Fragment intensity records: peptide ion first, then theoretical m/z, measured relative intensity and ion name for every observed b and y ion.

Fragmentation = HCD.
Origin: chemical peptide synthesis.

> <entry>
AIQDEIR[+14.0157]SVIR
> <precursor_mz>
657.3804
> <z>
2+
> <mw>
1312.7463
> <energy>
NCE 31
        n        mz  height % annotation
=======================================
        1   443.777       100      y7++
        2   175.119        57       y1+
        3  1139.642        46      b10+
        4   379.256        39      y6++
        5   474.303        21       y4+
        6  1026.558        15       b9+
        7   565.320        13      y9++
        8   185.128        12       b2+
        9   501.291         7      y8++
       10   313.187         6       b3+
       11   557.257         4       b5+
       12   288.203         3       y2+
       13   621.862         3     y10++
       14   840.457         3       b7+
       15   428.214         2       b4+

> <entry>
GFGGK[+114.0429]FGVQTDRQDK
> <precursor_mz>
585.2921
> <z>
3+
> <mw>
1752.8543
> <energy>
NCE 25
        n        mz  height % annotation
=======================================
        1   775.390       100     y13++
        2   597.299        16     y10++
        3   746.879        16     y12++
        4   547.275        14     b10++
        5   205.097        10       b2+
        6   718.368         8     y11++
        7   523.765         6      y9++
        8   561.278         4       b5+
        9   762.374         4       y6+
       10   445.720         3      y7++
       11   147.113         2       y1+
       12   262.119         2       b3+
       13   273.653         2      y4++
       14   546.299         2       y4+
       15   890.433         2       y7+
       16  1046.522         2       y9+
       17   495.254         1      y8++
       18   661.326         1       y5+
       19   708.346         1       b6+
       20   765.368         1       b7+
       21   804.382         1     b14++
       22   864.436         1       b8+

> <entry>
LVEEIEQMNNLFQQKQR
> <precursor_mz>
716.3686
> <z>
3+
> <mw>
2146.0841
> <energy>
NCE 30
        n        mz  height % annotation
=======================================
        1   213.160       100       b2+
        2  1175.628        63       y9+
        3  1061.585        47       y8+
        4   303.178        46       y2+
        5   175.119        35       y1+
        6  1306.668        34      y10+
        7   471.245        29       b4+
        8   782.388        29     y12++
        9   342.202        25       b3+
       10   967.973        21     y15++
       11  1434.727        19      y11+
       12   717.867        15     y11++
       13   838.930        14     y13++
       14   841.430        14       b7+
       15   653.838        12     y10++
       16   903.452        12     y14++
       17   584.329         9       b5+
       18   588.318         9      y9++
       19  1017.507         9     y16++
       20  1563.770         9      y12+
       21   531.296         8      y8++
       22   972.471         8       b8+
       23   713.372         7       b6+
       24  1086.514         6       b9+

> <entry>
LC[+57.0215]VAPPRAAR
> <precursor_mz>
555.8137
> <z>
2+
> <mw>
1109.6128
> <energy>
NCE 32
        n        mz  height % annotation
=======================================
        1   274.122       100       b2+
        2   175.119        62       y1+
        3   499.272        60      y9++
        4   373.190        51       b3+
        5   334.204        50      y6++
        6   667.400        49       y6+
        7   936.508        28       b9+
        8   738.437        26       y7+
        9   837.505        25       y8+
       10   419.256        20      y8++
       11   369.722        17      y7++
       12   444.228        14       b4+
       13   317.193         9       y3+
       14   570.347         7       y5+
       15   997.536         4       y9+
       16   246.156         3       y2+
       17   794.434         3       b7+
       18   865.471         3       b8+
       19   541.280         2       b5+

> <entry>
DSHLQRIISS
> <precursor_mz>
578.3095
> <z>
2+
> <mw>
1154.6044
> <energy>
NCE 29
        n        mz  height % annotation
=======================================
        1   425.730       100      b7++
        2   477.280        92      y8++
        3   482.272        88      b8++
        4   525.788        58      b9++
        5   340.125        54       b3+
        6   369.188        50      b6++
        7   816.494        50       y7+
        8   703.410        46       y6+
        9   520.796        31      y9++
       10   193.082        23       y2+
       11   453.209        19       b4+
       12   575.351        19       y5+
       13   850.453        19       b7+
       14   106.050        12       y1+
       15   963.537        12       b8+
       16   306.166         8       y3+
       17   737.369         8       b6+
       18   581.268         4       b5+

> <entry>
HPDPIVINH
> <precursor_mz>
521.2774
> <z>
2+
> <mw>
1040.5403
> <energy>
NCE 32
        n        mz  height % annotation
=======================================
        1   156.077       100       y1+
        2   235.119        44       b2+
        3   270.120        37       y2+
        4   692.409        35       y6+
        5   383.204        17       y3+
        6   346.708        16      y6++
        7   350.146        15       b3+
        8   659.351        15       b6+
        9   904.489        15       y8+
       10   886.478        14       b8+
       11   482.272        13       y4+
       12   452.748         8      y8++
       13   560.283         8       b5+
       14   772.435         8       b7+
       15   807.436         8       y7+
       16   595.356         3       y5+